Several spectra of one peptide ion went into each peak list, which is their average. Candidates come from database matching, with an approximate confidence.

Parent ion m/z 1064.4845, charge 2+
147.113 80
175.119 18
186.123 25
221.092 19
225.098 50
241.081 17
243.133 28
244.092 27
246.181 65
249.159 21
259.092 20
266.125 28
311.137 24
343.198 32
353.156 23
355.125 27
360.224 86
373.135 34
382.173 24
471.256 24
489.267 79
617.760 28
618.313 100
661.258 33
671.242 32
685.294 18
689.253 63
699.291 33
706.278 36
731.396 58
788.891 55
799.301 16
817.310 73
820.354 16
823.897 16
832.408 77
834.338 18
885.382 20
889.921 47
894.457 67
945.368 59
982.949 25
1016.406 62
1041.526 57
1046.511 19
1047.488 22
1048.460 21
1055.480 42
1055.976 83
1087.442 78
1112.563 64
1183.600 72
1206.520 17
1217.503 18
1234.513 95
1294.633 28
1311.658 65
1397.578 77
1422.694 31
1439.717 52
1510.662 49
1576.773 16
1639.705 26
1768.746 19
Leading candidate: YGEN(+0.98)SHQQAAFYIEENVK
Est. probability: 99%
Formula: C94H134N24O33 | Monoisotopic mass: 2126.9545 Da | Organism: Escherichia coli | Stretches of unproven order: none
Matched peaks: 147.113 (y1), 221.092 (b2), 225.098 (SH internal), 241.081 (EE-H2O internal), 243.133 (IE internal), 244.092 (EN internal), 246.181 (y2), 259.092 (EE internal), 266.125 (HQ internal), 311.137 (FY internal), 343.198 (y3-NH3), 353.156 (SHQ internal), 355.125 (EEN-H2O internal), 360.224 (y3), 373.135 (EEN internal), 382.173 (AFY internal), 471.256 (y4-H2O), 489.267 (y4), 617.760 (b11++), 618.313 (y5), 661.258 (a6), 671.242 (b6-H2O), 689.253 (b6), 699.291 (b12++), 731.396 (y6), 788.891 (y13++), 799.301 (b7-H2O), 817.310 (b7), 820.354 (b14++), 823.897 (y14-NH3++), 832.408 (y14++), 889.921 (y15++), 894.457 (y7), 945.368 (b8), 982.949 (y17++), 1016.406 (b9), 1041.526 (y8), 1055.480 (parent-H2O++), 1055.976 (parent-NH3++), 1087.442 (b10), 1112.563 (y9), 1183.600 (y10), 1206.520 (a11), 1234.513 (b11), 1294.633 (y11-NH3), 1311.658 (y11), 1397.578 (b12), 1422.694 (y12-NH3), 1439.717 (y12), 1510.662 (b13), 1576.773 (y13), 1639.705 (b14), 1768.746 (b15)

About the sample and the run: Species of origin: Escherichia coli. Fragmentation technique: HCD.